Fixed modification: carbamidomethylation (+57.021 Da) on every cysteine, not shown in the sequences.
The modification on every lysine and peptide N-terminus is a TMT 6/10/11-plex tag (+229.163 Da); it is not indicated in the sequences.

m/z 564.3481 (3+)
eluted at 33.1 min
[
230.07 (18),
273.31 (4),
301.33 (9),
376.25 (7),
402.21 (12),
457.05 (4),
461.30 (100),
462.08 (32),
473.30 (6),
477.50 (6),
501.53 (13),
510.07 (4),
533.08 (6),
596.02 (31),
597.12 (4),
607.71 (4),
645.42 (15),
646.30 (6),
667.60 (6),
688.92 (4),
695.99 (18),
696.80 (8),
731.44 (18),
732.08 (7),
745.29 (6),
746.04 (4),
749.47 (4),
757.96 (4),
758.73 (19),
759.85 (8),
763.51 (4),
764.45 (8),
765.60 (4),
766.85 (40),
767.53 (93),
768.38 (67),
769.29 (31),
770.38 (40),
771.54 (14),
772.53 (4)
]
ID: ATVGPDKSTK, 0.99
Mods: only the fixed ones
Chemical formula: C66[13C]12H134N15[15N]3O22
Calculated mass: 1690.0234 Da
Cleavages seen: 6 of 9
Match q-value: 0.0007
From protein: PWWP domain-containing protein (PECAL_2P14730, A0A8J2WU54)
Position in protein: 361-370
Species: Pelagomonas calceolata
Assignments: y4++ (461.30), b6+ (770.38), y7++ (596.02), y9++ (695.99), y8++ (645.42), b6+ M+1 (771.54), b3+ (501.53), b2+ (402.21), b1+ (301.33), y1+ (376.25), y2+ (477.50), a3+ (473.30), a1+ (273.31)

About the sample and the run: Sampled organism(s): Pelagomonas calceolata. Cell pellets lysed, proteins reduced, alkylated, trypsin digested, C18 desalted, TMT10plex labelled with pooled reference channels, five sets fractionated by high-pH C18 and analysed on an LTQ Orbitrap Velos. Conditions of this sample: strain: CCMP1756; material: cells; medium: Aquil synthetic seawater; mixed conditions: iron replete, deplete and resupply at high and low light, day and night, plus pooled reference; fraction: 3. Proteins were digested with trypsin. Instrument and fragmentation method: LTQ Orbitrap Velos, CID. Low-resolution MS/MS; allow 0.5 m/z on fragment masses.